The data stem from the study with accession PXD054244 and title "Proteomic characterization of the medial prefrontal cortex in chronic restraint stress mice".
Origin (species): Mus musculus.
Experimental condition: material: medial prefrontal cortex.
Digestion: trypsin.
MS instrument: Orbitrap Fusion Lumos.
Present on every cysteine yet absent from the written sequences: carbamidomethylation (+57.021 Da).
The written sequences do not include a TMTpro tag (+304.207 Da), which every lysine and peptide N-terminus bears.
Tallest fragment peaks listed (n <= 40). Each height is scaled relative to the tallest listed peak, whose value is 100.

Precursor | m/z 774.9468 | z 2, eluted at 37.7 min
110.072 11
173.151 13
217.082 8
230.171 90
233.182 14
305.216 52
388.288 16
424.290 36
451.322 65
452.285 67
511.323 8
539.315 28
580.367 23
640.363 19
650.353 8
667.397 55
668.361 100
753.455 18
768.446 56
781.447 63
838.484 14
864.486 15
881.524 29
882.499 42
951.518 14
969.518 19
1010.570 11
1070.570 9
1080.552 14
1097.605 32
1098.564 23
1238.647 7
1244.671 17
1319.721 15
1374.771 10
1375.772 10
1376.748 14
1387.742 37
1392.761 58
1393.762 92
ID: FSELTSEK, secure, 99%
Mods: only the fixed ones | Calculated mass: 1547.8692 Da | Mass error: +6.3 ppm | Matched intensity: 65% | Cleavages seen: 7 of 7 | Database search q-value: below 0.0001
What each peak is: internal-SE (217.082), cleaved tag (305.216), a1 (424.290), y1 (451.322), b1 (452.285), a2 (511.323), b2 (539.315), y2 (580.367), a3 (640.363), b3-H2O (650.353), y3 (667.397), b3 (668.361), y4 (768.446), b4 (781.447), b5-H2O (864.486), y5 (881.524), b5 (882.499), b6-H2O (951.518), b6 (969.518), y6 (1010.570), a7 (1070.570), b7-H2O (1080.552), y7 (1097.605), b7 (1098.564)